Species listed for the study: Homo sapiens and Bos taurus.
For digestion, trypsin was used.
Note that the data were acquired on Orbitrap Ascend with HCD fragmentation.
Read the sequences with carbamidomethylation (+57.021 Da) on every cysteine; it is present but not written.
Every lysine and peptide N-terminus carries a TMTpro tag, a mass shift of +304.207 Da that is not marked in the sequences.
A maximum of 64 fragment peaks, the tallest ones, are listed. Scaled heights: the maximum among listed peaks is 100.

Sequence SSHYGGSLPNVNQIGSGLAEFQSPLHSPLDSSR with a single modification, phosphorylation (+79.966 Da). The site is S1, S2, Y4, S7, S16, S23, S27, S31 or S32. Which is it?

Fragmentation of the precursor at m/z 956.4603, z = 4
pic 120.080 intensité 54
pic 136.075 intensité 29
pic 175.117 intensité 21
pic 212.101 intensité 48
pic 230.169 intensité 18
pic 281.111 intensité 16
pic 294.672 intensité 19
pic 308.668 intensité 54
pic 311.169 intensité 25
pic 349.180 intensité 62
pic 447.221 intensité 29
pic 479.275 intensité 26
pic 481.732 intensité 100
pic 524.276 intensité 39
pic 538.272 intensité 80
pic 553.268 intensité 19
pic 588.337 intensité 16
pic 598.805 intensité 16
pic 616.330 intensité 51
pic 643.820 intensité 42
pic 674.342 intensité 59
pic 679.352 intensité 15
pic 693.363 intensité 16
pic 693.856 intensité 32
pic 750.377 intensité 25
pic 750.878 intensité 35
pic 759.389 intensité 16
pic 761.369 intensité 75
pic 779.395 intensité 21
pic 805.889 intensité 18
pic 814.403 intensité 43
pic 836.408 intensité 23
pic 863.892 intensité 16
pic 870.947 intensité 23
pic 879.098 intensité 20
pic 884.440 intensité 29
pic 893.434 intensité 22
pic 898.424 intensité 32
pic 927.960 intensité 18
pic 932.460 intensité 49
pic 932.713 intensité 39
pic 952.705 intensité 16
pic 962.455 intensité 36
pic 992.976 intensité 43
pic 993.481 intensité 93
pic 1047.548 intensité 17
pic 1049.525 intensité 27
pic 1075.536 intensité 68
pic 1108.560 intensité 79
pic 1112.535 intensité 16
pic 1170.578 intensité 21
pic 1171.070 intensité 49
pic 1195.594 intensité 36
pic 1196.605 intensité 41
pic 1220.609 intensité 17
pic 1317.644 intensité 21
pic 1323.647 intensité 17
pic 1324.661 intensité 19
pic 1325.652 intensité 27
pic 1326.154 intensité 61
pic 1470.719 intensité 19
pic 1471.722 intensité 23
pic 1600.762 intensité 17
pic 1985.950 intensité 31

The modified residue is S7: SSHYGGS[+79.9663]LPNVNQIGSGLAEFQSPLHSPLDSSR. Judged by b6²⁺ at 447.221, b5 at 836.408 and b6 at 893.434, the fit is to S7 and not to Y4. The ion evidence from b3²⁺ at 308.668, b6²⁺ at 447.221 and b3 at 616.330 matches a modified S7 and not a modification on S2. ion(s): b3²⁺ at 308.668, b6²⁺ at 447.221 and b3 at 616.330 | fits: S7 | does not fit: S1.

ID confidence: very high, 99%
Ion assignments: 481.732 = b7-H3PO4²⁺; 993.481 = y19²⁺ iso1; 538.272 = b8-H3PO4²⁺; 1108.560 = y10; 761.369 = y7; 1075.536 = b8-H3PO4; 349.180 = y3; 1326.154 = y25²⁺ iso1; 674.342 = y6; 120.080 = imm F; 308.668 = b3²⁺; 616.330 = b3; 1171.070 = y22²⁺ iso1; 212.101 = internal PN; 992.976 = y19²⁺; 814.403 = b13-H3PO4²⁺; 643.820 = b10-H3PO4²⁺; 1196.605 = y11 iso1; 962.455 = b7-H3PO4; 1195.594 = y11; 750.878 = b12-H3PO4²⁺ iso1; 898.424 = y8; 136.075 = imm Y; 447.221 = b6²⁺; 1325.652 = y25²⁺; 1049.525 = y20²⁺; 479.275 = b2; 750.377 = b12-H3PO4²⁺; 311.169 = internal PNV; 836.408 = b5; 1471.722 = y13 iso1; 870.947 = b14-H3PO4²⁺; 893.434 = b6; 1170.578 = y22²⁺; 175.117 = y1; 779.395 = b4; 553.268 = internal PNVNQ; 1324.661 = y12 iso1; 1470.719 = y13; 1323.647 = y12; 588.337 = a3; 1112.535 = b19²⁺; 693.363 = b11-H3PO4²⁺